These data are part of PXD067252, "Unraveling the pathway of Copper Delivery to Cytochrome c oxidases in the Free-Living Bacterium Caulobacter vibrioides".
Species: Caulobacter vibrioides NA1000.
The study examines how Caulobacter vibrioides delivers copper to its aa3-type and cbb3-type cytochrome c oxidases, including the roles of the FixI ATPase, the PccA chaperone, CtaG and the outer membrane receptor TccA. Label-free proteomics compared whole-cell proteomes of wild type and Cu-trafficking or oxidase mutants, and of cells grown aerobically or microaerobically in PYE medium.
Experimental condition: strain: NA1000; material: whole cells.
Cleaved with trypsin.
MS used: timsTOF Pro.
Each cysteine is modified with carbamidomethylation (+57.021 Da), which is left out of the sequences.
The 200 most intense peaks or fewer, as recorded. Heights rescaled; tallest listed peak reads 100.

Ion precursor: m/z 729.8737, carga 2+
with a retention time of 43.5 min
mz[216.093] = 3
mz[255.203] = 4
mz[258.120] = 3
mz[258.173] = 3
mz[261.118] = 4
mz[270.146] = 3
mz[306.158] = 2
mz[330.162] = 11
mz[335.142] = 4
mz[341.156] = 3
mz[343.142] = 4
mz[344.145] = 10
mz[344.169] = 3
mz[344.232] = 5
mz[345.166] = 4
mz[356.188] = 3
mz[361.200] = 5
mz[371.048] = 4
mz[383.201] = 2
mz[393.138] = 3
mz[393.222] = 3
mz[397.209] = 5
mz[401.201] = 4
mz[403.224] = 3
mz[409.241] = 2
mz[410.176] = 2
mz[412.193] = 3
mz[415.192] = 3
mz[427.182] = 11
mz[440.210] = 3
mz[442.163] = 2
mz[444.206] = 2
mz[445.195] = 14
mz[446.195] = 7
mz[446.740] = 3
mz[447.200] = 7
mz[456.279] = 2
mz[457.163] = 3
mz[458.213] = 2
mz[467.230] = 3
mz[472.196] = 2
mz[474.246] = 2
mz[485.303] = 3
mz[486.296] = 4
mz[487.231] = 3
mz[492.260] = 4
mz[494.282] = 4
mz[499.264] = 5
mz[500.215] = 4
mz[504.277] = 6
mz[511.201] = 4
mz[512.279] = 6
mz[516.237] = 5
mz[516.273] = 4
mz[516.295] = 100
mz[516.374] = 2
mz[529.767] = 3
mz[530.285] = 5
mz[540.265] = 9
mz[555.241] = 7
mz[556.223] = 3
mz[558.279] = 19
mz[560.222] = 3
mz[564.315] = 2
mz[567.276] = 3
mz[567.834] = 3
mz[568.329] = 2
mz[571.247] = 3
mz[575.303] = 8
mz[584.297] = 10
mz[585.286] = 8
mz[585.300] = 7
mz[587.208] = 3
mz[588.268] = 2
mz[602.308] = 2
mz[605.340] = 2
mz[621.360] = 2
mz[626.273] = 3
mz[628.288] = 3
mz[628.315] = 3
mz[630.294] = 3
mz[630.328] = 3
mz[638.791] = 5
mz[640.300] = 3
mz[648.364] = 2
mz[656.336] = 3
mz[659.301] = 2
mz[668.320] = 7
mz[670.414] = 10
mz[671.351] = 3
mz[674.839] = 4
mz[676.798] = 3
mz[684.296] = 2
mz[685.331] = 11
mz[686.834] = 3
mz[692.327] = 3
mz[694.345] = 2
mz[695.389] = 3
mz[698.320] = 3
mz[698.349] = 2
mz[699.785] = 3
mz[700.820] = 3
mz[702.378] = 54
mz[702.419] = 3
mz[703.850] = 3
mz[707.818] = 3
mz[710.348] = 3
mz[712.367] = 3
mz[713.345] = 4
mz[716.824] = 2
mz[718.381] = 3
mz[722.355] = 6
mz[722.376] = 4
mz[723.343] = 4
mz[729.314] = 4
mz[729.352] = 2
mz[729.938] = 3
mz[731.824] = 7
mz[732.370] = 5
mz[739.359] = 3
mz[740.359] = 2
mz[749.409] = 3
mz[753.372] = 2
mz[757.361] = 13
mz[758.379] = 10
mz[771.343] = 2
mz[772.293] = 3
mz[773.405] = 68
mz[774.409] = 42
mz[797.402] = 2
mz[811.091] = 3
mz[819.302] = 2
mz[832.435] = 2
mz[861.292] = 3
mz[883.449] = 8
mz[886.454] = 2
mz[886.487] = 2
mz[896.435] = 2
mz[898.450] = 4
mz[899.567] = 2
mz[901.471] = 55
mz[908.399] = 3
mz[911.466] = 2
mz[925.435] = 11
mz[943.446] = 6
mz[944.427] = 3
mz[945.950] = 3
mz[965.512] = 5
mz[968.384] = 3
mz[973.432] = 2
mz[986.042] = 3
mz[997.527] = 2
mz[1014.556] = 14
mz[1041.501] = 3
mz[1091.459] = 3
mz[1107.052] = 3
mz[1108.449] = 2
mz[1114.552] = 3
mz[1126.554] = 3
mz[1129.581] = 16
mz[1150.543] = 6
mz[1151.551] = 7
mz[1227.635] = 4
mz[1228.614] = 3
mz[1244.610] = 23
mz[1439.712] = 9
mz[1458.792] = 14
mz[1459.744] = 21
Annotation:
- y2 +MR, 306.158
- y4 +PL, 516.295
- y5 +W, 702.378
- y6 +A, 773.405
- y7 +Q, 901.471
- y8 +L, 1014.556
- y9 +D, 1129.581
- y10 +D, 1244.610
- b3 +TLD, 330.162
- b4 +D, 445.195
- b5 +L, 558.279
- b7 +QA, 757.361
- b8 +W, 943.446
- y4-NH3, 499.264
- y8-NH3, 997.527
- b4-H2O, 427.182
- b5-H2O, 540.265
- b6-H2O, 668.320
- b7-H2O, 739.359
- b8-H2O, 925.435
- a5, 530.285
- int. LDD, 344.145
- b4 iso1, 446.195
- b7-H2O iso1, 740.359
- y6 iso1, 774.409
Leading candidate: TLDDLQAWPLMR (99%)
Monoisotopic mass: 1457.7337 Da
Precursor mass error: -0.6 ppm
Share of listed intensity explained: 49%
Bonds covered: 8 of 11
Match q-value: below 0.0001
Protein: Cytochrome P450 family protein (CCNA_03092, A0A0H3CCC4)
Protein positions: 310-321
Neutral mass: 1457.733 Da